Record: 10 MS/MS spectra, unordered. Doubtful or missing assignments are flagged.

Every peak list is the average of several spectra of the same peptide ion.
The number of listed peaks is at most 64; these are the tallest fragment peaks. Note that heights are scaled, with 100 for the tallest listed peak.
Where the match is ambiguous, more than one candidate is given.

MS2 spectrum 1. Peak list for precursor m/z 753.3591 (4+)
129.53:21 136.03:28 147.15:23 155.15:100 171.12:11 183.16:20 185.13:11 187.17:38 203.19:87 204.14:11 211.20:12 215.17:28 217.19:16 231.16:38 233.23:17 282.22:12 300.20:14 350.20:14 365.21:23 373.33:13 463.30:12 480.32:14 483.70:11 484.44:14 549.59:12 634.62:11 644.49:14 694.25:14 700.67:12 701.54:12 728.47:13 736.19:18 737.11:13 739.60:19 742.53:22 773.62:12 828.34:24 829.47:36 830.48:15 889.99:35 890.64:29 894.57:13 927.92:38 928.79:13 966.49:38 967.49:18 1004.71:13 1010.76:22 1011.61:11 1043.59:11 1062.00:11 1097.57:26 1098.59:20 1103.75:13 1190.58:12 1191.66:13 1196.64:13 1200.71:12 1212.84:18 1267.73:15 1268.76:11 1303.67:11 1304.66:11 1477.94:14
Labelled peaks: 147.15: y1 | 365.21: y3 | 183.16: y3++ | 480.32: y4 | 742.53: y6 | 829.47: y7 | 966.49: y8 | 1097.57: y9 | 1196.64: y10 | 1267.73: y11 | 634.62: y11++ | 739.60: y13++ | 1010.76: y17++ | 773.62: y20+++ | 889.99: y23+++ | 927.92: y24+++ | 231.16: b2 | 203.19: a2 | 136.03: immonium Y | 830.48: y7 isotope | 967.49: y8 isotope | 1098.59: y9 isotope | 1268.76: y11 isotope
Candidate: VMIGEYLGQHEEFPLAVMHSYVDSMK, near certain
PTMs: none
Bonds covered: 14 of 25

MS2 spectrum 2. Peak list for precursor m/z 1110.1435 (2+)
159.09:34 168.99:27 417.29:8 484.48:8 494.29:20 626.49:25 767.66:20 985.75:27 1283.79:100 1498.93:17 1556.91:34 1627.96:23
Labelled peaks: 767.66: y7 | 985.75: y9 | 1498.93: y14 | 484.48: y9-H2O++ | 494.29: a5
Candidate: VLVPIAAGSEPAEAFVPIAVLR, toss-up

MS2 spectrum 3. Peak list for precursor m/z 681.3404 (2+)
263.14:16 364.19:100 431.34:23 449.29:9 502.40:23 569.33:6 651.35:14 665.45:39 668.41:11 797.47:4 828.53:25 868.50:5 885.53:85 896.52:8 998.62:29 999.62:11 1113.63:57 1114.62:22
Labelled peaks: 431.34: y4 | 502.40: y5 | 665.45: y6 | 828.53: y7 | 885.53: y8 | 998.62: y9 | 1113.63: y10 | 364.19: b3 | 868.50: y8-NH3 | 449.29: a4 | 999.62: y9 isotope | 1114.62: y10 isotope
Candidate: TFDLGYYANVAK, near certain
PTMs: none
Bonds covered: 7 of 11

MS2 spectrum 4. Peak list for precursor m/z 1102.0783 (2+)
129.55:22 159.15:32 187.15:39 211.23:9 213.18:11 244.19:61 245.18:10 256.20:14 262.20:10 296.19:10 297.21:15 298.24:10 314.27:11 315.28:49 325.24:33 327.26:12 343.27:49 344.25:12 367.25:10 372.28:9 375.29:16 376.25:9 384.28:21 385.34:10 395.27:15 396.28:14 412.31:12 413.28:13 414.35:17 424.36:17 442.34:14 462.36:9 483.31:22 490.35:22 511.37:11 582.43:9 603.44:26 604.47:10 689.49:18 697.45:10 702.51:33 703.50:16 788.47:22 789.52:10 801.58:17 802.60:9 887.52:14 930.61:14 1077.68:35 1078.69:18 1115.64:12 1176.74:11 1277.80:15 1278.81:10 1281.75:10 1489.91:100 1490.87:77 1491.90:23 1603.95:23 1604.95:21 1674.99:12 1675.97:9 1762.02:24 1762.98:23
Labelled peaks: 262.20: y2 | 375.29: y3 | 490.35: y4 | 603.44: y5 | 702.51: y6 | 801.58: y7 | 930.61: y8 | 1077.68: y9 | 1176.74: y10 | 1277.80: y11 | 1489.91: y13 | 1603.95: y14 | 1674.99: y15 | 1762.02: y16 | 187.15: b2 | 244.19: b3 | 343.27: b4 | 442.34: b5 | 325.24: b4-H2O | 424.36: b5-H2O | 511.37: b6-H2O | 582.43: b7-H2O | 697.45: b8-NH3 | 159.15: a2 | 315.28: a4 | 414.35: a5 | 604.47: y5 isotope | 703.50: y6 isotope | 802.60: y7 isotope | 1078.69: y9 isotope | 1278.81: y11 isotope | 1490.87: y13 isotope | 1604.95: y14 isotope | 1675.97: y15 isotope | 1762.98: y16 isotope
Candidate: SVGVVSANPDTVFEVVLDLDK, near certain
PTMs: none
Bonds covered: 17 of 20

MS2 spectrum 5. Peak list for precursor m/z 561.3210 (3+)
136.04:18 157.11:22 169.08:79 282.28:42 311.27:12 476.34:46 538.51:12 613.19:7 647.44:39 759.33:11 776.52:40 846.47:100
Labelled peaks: 476.34: y4 | 846.47: y8 | 157.11: y1-H2O
Candidate: SLPAIAAVLAELGETAR, toss-up

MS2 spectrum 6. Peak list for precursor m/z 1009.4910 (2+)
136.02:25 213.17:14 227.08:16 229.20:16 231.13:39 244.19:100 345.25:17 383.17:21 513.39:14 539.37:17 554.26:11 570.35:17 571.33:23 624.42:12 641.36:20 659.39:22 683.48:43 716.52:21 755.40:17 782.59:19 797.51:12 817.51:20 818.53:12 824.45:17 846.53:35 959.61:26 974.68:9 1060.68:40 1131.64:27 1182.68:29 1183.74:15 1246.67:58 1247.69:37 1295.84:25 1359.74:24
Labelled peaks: 244.19: y2 | 846.53: y8 | 959.61: y9 | 1060.68: y10 | 1131.64: y11 | 1246.67: y12 | 1359.74: y13 | 231.13: b2 | 345.25: b3 | 659.39: b6 | 213.17: b2-H2O | 570.35: b5-H2O | 571.33: b5-NH3 | 641.36: b6-H2O | 755.40: b7-NH3 | 1247.69: y12 isotope
Candidate: TENQDAIDATIVGM(+15.99)LADPK, near certain
PTMs: oxidation on M14
Bonds covered: 9 of 18

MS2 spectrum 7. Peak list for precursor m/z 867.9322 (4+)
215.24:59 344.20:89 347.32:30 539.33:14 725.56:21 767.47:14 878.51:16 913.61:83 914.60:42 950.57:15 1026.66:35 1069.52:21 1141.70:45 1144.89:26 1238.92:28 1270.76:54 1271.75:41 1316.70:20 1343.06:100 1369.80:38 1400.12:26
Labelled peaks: 347.32: y3 | 725.56: y6 | 913.61: y8 | 1026.66: y9 | 1141.70: y10 | 1270.76: y11 | 1369.80: y12 | 539.33: y14+++ | 1144.89: y19++ | 1343.06: y22++ | 1400.12: y23++ | 215.24: b2 | 767.47: b7-H2O | 914.60: y8 isotope | 1271.75: y11 isotope
Candidate: TINNDLNPIWNEHYEFVVEDISTQHLTVK, very likely
PTMs: none
Bonds covered: 12 of 28

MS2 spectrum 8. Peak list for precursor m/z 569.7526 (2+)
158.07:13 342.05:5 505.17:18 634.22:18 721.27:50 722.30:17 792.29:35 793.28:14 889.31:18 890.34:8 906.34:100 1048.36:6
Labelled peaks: 721.27: y6 | 792.29: y7 | 906.34: y8 | 158.07: y1-NH3 | 889.31: y8-NH3 | 505.17: y4 or b5 | 634.22: y5 or b6 | 722.30: y6 isotope | 793.28: y7 isotope | 890.34: y8-NH3 isotope
Candidate: TMNASEC(+57.02)VAR, near certain
PTMs: carbamidomethylation on C7
Bonds covered: 3 of 9

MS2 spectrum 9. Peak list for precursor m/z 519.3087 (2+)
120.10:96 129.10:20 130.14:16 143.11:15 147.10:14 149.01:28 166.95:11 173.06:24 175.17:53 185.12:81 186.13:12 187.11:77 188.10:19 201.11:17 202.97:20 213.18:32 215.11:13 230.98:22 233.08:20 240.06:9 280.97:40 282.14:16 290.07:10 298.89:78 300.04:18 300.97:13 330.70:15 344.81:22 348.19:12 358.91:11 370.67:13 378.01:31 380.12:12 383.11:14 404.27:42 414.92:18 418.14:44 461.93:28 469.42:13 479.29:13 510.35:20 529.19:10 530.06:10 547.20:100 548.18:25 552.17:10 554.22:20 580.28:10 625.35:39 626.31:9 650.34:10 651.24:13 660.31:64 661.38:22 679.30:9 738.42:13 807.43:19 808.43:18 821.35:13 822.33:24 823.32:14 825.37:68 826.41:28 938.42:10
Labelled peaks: 147.10: y1 | 383.11: y3 | 554.22: y5 | 625.35: y6 | 738.42: y7 | 825.37: y8 | 938.42: y9 | 213.18: b2 | 129.10: y1-H2O | 479.29: y4-H2O | 807.43: y8-H2O | 185.12: a2 | 510.35: parent-H2O++ | 626.31: y6 isotope | 826.41: y8 isotope
Candidate: VLSLAGNHVK, near certain
PTMs: none
Bonds covered: 7 of 9

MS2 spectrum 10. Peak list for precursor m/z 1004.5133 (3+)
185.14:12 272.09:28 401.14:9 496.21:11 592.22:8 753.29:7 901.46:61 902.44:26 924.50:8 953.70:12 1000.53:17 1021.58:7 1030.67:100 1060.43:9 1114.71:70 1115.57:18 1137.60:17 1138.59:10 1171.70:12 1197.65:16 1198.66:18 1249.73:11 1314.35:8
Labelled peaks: 592.22: y5 | 901.46: y8 | 1000.53: y9 | 1137.60: y10 | 953.70: y18++ | 1030.67: y20++ | 1114.71: y22++ | 1171.70: y23++ | 1249.73: y25++ | 1314.35: y26++ | 272.09: b3 | 496.21: b5-H2O | 924.50: a10 | 902.44: y8 isotope | 1138.59: y10 isotope
Candidate: SIAIEVGNPAPGPAGEEDAVHVPVIC(+57.02)GLSR, very likely
PTMs: carbamidomethylation on C26
Bonds covered: 11 of 29

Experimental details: The origin of the sample is Zea mays. Fragmented by HCD. The fragment scans are low resolution (about ±0.5 m/z).